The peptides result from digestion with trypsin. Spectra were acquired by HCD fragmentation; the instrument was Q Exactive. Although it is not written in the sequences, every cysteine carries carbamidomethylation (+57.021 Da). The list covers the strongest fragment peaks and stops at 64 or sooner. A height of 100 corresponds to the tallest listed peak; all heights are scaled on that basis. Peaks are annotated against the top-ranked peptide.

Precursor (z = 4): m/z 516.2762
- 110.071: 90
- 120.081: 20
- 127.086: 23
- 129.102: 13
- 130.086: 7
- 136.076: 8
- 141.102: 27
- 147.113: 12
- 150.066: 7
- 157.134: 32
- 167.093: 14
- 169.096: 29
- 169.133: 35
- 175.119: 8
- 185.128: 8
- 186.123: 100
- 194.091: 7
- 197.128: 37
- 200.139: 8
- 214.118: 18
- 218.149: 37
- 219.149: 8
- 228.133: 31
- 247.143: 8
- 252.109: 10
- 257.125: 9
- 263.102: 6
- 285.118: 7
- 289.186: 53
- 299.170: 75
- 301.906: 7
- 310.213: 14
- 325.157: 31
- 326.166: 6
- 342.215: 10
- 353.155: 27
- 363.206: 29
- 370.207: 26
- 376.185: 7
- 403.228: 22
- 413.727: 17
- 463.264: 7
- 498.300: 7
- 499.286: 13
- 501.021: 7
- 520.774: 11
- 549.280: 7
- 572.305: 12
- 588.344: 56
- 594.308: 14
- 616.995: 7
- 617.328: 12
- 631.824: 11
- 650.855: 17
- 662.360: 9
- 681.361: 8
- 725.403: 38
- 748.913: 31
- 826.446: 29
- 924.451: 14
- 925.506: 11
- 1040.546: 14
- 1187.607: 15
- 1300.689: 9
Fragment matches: 175.119 y1, 588.344 y5, 725.403 y6, 363.206 y6^2, 826.446 y7, 413.727 y7^2, 925.506 y8, 463.264 y8^2, 1040.546 y9, 520.774 y9^2, 1187.607 y10, 594.308 y10^2, 1300.689 y11, 650.855 y11^2, 748.913 y13^2, 616.995 y17^3, 214.118 b2, 186.123 a2, 157.134 internal AL-CO, 169.133 internal PV-CO, 185.128 internal AL, 197.128 internal PV, 252.109 internal GGH, 263.102 internal FD, 310.213 internal PVI, 353.155 internal TGGH, 376.185 internal IFD, 572.305 internal PVIFD, 110.071 immonium H, 120.081 immonium F, 617.328 y17^3+i
Proposed sequence: NVTGGHPVIFDVTHALQTR
ID confidence: 99%
Chemical formula: C91H144N28O27
Mass error: +0.1 ppm
Cleavages seen: 10 of 18
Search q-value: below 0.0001
Precursor neutral mass: 2061.076 Da
Order not shown by the fragments: N1-V2, T3-H6, P7-V8, A15-T18